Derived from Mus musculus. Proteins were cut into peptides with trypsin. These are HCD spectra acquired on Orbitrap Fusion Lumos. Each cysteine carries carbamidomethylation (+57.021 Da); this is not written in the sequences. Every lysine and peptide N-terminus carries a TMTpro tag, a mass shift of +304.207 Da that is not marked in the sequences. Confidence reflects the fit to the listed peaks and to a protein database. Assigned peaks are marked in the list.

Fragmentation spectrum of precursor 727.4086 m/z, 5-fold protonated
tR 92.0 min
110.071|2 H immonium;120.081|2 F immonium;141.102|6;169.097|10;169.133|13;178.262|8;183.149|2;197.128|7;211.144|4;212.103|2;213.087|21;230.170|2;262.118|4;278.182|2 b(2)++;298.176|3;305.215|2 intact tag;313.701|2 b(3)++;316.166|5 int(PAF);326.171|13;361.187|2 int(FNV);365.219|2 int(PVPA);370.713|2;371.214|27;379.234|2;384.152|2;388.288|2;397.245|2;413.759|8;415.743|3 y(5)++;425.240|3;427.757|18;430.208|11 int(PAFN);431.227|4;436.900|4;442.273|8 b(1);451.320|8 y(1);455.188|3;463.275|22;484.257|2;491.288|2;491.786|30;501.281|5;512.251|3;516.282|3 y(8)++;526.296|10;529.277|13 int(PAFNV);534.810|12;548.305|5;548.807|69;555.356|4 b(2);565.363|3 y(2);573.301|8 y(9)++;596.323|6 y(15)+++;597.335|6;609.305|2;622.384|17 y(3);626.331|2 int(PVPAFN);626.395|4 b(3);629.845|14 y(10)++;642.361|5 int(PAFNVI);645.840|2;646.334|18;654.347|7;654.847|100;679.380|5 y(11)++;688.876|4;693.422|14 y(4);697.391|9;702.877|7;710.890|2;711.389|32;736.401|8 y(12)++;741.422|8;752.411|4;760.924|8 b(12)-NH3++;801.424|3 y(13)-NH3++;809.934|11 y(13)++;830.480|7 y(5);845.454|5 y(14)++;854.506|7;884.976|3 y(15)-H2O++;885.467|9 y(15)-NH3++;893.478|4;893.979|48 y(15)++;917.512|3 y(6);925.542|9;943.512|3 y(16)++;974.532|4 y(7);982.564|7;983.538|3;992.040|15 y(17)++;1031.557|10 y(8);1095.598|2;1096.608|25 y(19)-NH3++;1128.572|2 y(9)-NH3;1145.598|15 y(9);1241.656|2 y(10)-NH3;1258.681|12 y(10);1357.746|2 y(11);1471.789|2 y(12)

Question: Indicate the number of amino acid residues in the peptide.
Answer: Peptide length = 30 residues.

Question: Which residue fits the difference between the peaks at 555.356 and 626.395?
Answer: Gap: 71.039 | Match: alanine (A) | Residue mass: 71.037

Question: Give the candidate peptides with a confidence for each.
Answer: HIAQLAGNSDLILPVPAFNVINGGSHAGNK (prob. 99%)

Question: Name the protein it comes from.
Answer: Gamma-enolase (Eno2, P17183), residues 133 to 162.